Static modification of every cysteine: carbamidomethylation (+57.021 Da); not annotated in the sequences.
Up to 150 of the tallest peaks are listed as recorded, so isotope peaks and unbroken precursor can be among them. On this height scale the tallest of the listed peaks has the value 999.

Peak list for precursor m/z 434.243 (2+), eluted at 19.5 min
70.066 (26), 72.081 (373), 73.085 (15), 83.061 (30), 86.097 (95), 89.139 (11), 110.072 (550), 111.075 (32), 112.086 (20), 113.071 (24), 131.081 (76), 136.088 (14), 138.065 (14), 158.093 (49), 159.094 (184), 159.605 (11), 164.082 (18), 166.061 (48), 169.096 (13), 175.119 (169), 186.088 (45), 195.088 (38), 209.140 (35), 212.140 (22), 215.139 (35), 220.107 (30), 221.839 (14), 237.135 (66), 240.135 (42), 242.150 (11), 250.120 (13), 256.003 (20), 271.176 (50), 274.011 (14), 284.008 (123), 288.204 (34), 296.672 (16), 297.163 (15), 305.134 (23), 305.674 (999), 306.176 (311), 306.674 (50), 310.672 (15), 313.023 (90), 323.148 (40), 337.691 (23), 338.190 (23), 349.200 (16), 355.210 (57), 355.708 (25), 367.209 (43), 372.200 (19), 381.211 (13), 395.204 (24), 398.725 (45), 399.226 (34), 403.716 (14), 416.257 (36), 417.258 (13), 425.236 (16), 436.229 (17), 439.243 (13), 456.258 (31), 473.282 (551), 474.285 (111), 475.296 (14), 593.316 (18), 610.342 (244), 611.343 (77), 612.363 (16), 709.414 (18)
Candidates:
- ASVHGQLR (confidence 99%)
PTMs: none
Formula: C36H62N14O11
Theoretical neutral mass: 866.4722 Da
Matched intensity: 81%
Bonds covered: 7 of 7
Precursor neutral mass: 866.471 Da
Peak annotations:
y1	175.119
y2	288.204
y3	416.257
y4	473.282
y5	610.342
y5^2+	305.674
y6	709.414
y6^2+	355.210
y7^2+	398.725
b4	395.204
y1-NH3	158.093
y2-NH3	271.176
y4-NH3	456.258
y5-NH3	593.316
y5-NH3^2+	297.163
b3-H2O	240.135
a2	131.081
a4	367.209
parent-H2O^2+	425.236
internal-GQ	186.088
internal-HG	195.088
internal-VH-CO	209.140
internal-VH	237.135
internal-QL	242.150
internal-HGQ	323.148
internal-HGQL	436.229
V immonium	72.081
L/I immonium	86.097
H immonium	110.072
R-NH3 immonium	112.086
V immonium M+1	73.085
H immonium M+1	111.075
y5^2+ M+1	306.176
y6^2+ M+1	355.708
y7^2+ M+1	399.226
y3 M+1	417.258
y4 M+1	474.285
y5 M+1	611.343

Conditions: The study's record names Streptococcus pneumoniae TIGR4 and Streptococcus pneumoniae D39. The peptides result from digestion with trypsin. MS used: Q Exactive HF.